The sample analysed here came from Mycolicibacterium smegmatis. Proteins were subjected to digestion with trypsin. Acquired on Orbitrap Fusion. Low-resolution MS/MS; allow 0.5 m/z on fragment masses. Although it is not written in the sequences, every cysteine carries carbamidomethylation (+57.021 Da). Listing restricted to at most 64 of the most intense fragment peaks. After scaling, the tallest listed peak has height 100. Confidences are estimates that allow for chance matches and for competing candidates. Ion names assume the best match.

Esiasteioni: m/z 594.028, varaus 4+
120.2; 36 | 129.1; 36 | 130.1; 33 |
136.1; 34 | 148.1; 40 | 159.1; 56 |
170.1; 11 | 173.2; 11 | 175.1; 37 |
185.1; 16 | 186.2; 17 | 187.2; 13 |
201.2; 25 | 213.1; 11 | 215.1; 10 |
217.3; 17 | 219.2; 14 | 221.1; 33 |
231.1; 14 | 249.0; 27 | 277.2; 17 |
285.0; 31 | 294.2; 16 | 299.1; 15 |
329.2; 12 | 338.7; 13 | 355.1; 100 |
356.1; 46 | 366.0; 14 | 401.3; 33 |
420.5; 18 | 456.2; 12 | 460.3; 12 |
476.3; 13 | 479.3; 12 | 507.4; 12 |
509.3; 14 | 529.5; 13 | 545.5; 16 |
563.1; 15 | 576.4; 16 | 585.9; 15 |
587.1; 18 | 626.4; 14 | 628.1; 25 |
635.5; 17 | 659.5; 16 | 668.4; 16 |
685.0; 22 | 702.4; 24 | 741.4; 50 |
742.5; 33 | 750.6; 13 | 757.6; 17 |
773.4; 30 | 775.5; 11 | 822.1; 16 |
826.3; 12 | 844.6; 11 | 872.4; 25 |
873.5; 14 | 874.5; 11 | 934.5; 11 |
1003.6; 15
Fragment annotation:
m/z 175.1: y1
m/z 401.3: y3
m/z 201.2: y3++
m/z 934.5: y16++
m/z 294.2: b2
m/z 563.1: b5
m/z 338.7: b6++
m/z 775.5: b7
m/z 757.6: b13++
m/z 822.1: b14++
m/z 626.4: y5-H2O
m/z 277.2: b2-NH3
m/z 129.1: a1
m/z 159.1: imm. W
Rank 1: RHPDGLVWGHGWDESGWPER
Confidence: secure
Molecular formula: C107H145N33O30
Monoisotopic mass: 2372.0835 Da
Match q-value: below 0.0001
Protein: Amidohydrolase 3 (MSMEI_3771, I7GCB4)
Species: Mycolicibacterium smegmatis